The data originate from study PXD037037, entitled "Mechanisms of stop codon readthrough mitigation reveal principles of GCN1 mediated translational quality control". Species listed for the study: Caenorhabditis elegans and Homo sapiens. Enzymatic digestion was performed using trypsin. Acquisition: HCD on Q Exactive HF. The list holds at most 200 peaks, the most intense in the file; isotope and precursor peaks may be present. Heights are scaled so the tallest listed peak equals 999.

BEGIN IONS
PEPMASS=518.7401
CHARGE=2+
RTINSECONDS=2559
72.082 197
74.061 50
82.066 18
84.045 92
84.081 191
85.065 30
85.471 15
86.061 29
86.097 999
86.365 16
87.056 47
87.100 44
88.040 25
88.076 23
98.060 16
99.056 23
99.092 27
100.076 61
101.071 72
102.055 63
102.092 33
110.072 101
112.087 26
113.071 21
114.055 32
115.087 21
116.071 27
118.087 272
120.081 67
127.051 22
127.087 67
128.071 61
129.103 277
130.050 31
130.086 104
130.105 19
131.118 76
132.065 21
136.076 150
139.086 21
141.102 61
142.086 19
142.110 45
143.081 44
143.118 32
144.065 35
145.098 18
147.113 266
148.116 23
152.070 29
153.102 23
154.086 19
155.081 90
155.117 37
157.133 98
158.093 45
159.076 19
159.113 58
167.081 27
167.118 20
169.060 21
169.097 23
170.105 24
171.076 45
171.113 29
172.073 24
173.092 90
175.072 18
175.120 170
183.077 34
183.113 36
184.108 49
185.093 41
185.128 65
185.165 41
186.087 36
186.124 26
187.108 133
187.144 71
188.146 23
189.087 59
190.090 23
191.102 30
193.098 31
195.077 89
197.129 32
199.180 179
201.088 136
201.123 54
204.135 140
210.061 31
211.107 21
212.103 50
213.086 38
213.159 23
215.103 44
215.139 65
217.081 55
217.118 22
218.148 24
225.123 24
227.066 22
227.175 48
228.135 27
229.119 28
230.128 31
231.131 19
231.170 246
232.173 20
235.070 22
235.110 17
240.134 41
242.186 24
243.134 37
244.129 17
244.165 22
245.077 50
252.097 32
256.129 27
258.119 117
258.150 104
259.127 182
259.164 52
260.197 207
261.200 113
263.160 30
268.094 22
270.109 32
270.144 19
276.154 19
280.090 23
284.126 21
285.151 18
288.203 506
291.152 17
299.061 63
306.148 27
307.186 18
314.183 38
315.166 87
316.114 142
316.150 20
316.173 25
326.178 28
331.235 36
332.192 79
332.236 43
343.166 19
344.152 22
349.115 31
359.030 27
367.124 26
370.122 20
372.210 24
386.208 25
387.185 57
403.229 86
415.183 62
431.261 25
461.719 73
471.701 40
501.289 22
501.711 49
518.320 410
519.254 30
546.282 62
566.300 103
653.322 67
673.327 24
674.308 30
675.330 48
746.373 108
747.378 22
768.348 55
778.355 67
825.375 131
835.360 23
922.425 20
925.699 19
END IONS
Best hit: NPGDSYDLR
Probability: 99%
Not ruled out: none found
PTMs: none
Formula: C43H65N13O17
Calculated monoisotopic mass: 1035.4621 Da
Intensity explained: 25%
Species: Caenorhabditis elegans
Precursor neutral mass: 1035.466 Da
Order not shown by the fragments: none
Ion assignments:
ion	m/z
imm(L/I)	86.097
a1	87.056
imm(L/I)+i	87.100
imm(D)	88.040
imm(R-NH3)	112.087
imm(Y)	136.076
y1-NH3	158.093
y1	175.120
a2	184.108
b2-NH3	195.077
b2	212.103
b3-NH3	252.097
internal-PGD	270.109
y2	288.203
b4-NH3	367.124
y3-NH3	386.208
y3	403.229
y8^2	461.719
y4	566.300
y5	653.322
y6	768.348
y7	825.375
y8	922.425